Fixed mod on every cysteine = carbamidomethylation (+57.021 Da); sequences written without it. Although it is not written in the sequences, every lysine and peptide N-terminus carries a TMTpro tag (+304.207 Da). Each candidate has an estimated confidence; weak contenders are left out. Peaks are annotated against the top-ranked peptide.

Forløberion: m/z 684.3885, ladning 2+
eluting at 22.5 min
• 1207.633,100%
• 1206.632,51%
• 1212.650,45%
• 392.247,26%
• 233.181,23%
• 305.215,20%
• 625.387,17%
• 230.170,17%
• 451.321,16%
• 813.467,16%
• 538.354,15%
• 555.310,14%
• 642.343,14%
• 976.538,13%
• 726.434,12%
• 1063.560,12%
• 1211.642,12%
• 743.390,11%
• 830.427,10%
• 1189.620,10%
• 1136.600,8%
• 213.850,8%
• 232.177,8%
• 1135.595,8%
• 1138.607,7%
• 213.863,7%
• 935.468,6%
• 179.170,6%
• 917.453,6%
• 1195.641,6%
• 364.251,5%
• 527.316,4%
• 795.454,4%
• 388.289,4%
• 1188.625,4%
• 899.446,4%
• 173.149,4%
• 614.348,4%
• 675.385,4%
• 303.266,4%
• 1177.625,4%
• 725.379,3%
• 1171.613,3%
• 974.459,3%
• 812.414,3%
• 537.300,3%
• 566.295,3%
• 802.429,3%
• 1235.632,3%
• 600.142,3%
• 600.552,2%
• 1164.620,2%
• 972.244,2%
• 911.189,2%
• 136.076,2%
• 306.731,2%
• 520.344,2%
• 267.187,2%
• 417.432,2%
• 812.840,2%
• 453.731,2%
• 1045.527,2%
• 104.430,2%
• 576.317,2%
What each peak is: {"451.321": "y1 +K", "538.354": "y2 +S", "625.387": "y3 +S", "726.434": "y4 +T", "813.467": "y5 +S", "976.538": "y6 +Y", "392.247": "b1 +S", "555.310": "b2 +Y", "642.343": "b3 +S", "743.390": "b4 +T", "830.427": "b5 +S", "917.453": "b6 +S", "520.344": "y2-H2O", "795.454": "y5-H2O", "537.300": "b2-H2O", "725.379": "b4-H2O", "812.414": "b5-H2O", "899.446": "b6-H2O", "364.251": "a1", "527.316": "a2", "614.348": "a3", "802.429": "a5", "675.385": "precursor-H2O++", "136.076": "immonium Y", "305.215": "whole tag"}
Putative peptide: SYSTSSK
Match probability: 0.99
Could also be: n/a
Formula: C47[13C]14H100N10[15N]4O20 | Monoisotopic mass: 1366.7589 Da | Precursor mass error: +2.6 ppm | Share of listed intensity explained: 37% | Bonds covered: 6 of 6

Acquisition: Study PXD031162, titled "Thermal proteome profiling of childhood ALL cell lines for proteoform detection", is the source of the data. Derived from Homo sapiens. Digestion: trypsin. The spectra come from Q Exactive HF, and fragmentation was by HCD.